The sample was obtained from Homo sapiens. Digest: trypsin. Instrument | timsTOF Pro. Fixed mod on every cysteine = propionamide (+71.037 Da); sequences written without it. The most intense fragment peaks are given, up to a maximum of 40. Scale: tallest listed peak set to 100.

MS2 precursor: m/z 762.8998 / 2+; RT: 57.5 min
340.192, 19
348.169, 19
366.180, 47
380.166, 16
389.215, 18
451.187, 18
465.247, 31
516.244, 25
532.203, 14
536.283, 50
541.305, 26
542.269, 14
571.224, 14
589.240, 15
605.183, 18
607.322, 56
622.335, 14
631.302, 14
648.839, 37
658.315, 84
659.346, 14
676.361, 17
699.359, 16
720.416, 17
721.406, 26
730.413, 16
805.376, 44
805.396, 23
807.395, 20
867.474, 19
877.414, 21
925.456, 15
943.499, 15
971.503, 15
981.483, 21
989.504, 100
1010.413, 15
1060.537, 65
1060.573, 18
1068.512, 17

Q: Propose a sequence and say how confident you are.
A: LDHVAALFPGDVDR - 0.99

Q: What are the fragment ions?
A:
989.504 y9
658.315 y6
1060.537 y10
607.322 b6
536.283 b5
366.180 b3
805.376 y7
648.839 y12^2+
465.247 b4
348.169 b3-18
867.474 b8
389.215 y3
971.503 y9-18